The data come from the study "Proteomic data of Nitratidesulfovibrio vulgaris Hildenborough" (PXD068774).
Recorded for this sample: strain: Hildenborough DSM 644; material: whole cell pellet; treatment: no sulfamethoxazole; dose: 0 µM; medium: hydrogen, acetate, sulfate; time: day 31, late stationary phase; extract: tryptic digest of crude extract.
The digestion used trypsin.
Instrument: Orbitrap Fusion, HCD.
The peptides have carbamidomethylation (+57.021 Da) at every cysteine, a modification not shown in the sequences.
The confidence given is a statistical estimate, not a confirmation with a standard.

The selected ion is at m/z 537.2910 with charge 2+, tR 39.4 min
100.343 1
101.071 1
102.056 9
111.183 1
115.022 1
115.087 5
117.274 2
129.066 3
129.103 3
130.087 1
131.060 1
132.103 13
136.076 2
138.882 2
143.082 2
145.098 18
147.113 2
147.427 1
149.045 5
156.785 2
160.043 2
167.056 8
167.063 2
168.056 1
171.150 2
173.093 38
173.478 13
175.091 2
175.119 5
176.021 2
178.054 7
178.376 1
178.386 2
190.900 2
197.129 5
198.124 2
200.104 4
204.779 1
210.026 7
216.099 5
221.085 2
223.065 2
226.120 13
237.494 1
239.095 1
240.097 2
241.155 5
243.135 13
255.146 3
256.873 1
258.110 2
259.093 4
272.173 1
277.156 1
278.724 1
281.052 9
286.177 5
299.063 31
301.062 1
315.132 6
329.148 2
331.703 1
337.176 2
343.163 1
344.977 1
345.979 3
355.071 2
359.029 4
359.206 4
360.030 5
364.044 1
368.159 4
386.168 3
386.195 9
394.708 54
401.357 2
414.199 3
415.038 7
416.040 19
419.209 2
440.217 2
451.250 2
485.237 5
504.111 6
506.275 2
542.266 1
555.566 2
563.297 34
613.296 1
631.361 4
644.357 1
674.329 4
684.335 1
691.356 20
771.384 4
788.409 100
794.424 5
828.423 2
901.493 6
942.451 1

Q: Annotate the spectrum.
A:
101.071  Q immonium
145.098  a2
173.093  b2
175.119  y1
198.124  internal-PQ-28
226.120  internal-PQ
255.146  y2-17
272.173  y2
286.177  b3
337.176  y6-18(2+)
359.206  y3
386.195  y7-17(2+)
394.708  y7(2+)
451.250  y8(2+)
506.275  y4
563.297  y5
674.329  y6-17
691.356  y6
771.384  y7-17
788.409  y7
901.493  y8

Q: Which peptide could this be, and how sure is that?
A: TALPQGFSPR (confidence 0.99)

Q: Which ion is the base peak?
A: The peak at m/z 788.409 is y7: the last 7 residues (PQGFSPR), charge 1+.